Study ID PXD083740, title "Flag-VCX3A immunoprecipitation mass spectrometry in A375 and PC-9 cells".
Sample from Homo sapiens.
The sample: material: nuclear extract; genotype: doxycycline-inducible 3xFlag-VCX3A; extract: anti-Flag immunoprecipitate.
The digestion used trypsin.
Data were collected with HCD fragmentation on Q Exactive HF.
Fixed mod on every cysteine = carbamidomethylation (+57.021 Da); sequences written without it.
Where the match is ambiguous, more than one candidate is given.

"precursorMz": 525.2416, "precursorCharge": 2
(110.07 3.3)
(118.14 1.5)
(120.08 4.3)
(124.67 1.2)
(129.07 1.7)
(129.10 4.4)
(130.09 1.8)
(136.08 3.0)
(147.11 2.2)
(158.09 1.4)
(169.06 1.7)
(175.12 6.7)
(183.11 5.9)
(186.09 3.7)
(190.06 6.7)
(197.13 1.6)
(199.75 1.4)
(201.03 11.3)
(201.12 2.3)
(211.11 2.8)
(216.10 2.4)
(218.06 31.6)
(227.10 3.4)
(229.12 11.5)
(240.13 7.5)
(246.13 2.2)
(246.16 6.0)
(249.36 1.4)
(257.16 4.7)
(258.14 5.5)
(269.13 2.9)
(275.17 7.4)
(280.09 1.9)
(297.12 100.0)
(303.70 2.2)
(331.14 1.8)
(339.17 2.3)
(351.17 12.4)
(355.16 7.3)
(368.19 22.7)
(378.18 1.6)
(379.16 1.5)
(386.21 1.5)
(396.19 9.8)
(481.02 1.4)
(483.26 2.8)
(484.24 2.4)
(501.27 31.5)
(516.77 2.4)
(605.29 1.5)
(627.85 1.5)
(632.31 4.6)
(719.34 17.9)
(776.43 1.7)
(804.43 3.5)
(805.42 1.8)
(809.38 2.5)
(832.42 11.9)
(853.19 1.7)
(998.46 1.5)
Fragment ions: 129.10 = y1-H2O; 130.09 = y1-NH3; 147.11 = y1; 190.06 = a2; 218.06 = b2; 257.16 = y2-H2O; 258.14 = y2-NH3; 275.17 = y2; 331.14 = b3; 351.17 = y6-H2O^2; 355.16 = internal-PEQ; 386.21 = y3-H2O; 483.26 = y4-H2O; 484.24 = y4-NH3; 501.27 = y4; 632.31 = y5; 719.34 = y6; 832.42 = y7
Match: GCISMPEQK
Assignment confidence: near certain, 99%
PTMs: only the fixed ones
Theoretical neutral mass: 1048.4682 Da
Mass error: +0.5 ppm
Cleavages seen: 6 of 8
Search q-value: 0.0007
Protein match: Nuclear receptor coactivator 4 (NCOA4, Q13772)
Observed mass: 1048.469 Da
Stretches of unproven order: G1-C2, P6-E7